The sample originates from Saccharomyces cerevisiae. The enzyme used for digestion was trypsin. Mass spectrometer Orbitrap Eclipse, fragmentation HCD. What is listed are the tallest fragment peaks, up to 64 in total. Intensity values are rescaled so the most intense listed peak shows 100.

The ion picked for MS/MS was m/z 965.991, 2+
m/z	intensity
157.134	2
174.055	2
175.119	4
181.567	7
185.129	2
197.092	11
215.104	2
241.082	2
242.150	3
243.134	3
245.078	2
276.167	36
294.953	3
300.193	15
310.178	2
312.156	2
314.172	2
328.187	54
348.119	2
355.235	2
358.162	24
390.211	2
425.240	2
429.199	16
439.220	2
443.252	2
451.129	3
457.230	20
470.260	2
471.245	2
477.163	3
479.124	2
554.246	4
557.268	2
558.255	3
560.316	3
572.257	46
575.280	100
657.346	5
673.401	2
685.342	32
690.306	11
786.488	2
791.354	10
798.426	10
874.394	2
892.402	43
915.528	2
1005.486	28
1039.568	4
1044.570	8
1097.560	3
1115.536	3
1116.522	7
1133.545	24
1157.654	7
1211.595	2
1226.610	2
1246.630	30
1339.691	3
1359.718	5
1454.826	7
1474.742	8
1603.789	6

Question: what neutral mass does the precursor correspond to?
1929.967 Da, found by subtracting 1.00728 from the m/z and multiplying the difference by 2.

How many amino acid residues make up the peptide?
Peptide length = 17 residues.

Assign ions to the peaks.
175.119 [y1]; 276.167 [y2]; 575.280 [y5]; 690.306 [y6]; 791.354 [y7]; 892.402 [y8]; 1005.486 [y9]; 1133.545 [y10]; 1246.630 [y11]; 1359.718 [y12]; 1474.742 [y13]; 1603.789 [y14]; 215.104 [b2]; 328.187 [b3]; 457.230 [b4]; 572.257 [b5]; 685.342 [b6]; 798.426 [b7]; 1039.568 [b9]; 557.268 [y5-H2O]; 558.255 [y5-NH3]; 874.394 [y8-H2O]; 1115.536 [y10-H2O]; 1116.522 [y10-NH3]; 197.092 [b2-H2O]; 310.178 [b3-H2O]; 439.220 [b4-H2O]; 554.246 [b5-H2O]; 300.193 [a3]; 657.346 [a6]; 157.134 [int AI-CO]; 185.129 [int AI]; 242.150 [int LQ]; 243.134 [int IE]; 245.078 [int ED]; 314.172 [int AIE]; 355.235 [int ILQ]; 358.162 [int IED]; 429.199 [int AIED]; 470.260 [int DILQ]; 471.245 [int IEDI]

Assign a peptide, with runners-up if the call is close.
{"[+42.0106]-TAIEDILQITTDPSDTR": "99%"}

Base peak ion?
The peak at m/z 575.280 is assigned to y5, which represents the last 5 residues (PSDTR), charge 1+.

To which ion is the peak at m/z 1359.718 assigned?
m/z: 1359.718 | Ion: y12 | Description: the last 12 residues (ILQITTDPSDTR), charge 1+

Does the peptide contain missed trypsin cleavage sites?
No, none.

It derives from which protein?
E4 ubiquitin-protein ligase UFD2 (UFD2, P54860), residues 2 to 18.